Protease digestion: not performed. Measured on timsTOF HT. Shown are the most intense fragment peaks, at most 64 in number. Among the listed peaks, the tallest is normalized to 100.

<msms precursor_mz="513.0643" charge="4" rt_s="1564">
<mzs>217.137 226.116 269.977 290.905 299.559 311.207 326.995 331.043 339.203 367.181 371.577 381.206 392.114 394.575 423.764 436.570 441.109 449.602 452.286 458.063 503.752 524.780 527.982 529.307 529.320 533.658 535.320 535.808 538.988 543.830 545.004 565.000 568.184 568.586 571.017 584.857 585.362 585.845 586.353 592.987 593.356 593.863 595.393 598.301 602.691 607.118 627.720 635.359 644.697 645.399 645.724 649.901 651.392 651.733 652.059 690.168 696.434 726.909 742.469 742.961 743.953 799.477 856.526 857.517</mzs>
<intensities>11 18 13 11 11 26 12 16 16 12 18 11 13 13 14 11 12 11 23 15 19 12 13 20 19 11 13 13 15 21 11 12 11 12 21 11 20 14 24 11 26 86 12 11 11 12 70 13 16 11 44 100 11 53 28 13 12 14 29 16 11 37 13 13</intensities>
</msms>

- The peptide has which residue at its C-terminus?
  Lysine, i.e. K.

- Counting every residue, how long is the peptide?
  Residues: 19.

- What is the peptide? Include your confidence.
  PAGILNGKLVSAQIRDRLK (very high)

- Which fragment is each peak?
  226.116 b3 | 311.207 a4 | 339.203 b4 | 423.764 b9-18(2+) | 452.286 b5 | 543.830 y9(2+) | 571.017 y15(3+) | 593.356 y10(2+) | 627.720 y17(3+) | 649.901 y11(2+) | 651.392 y18(3+) | 742.469 y13(2+) | 799.477 y14(2+)

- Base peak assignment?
  For m/z 649.901, the assignment is y11(2+): the last 11 residues (LVSAQIRDRLK), charge 2+.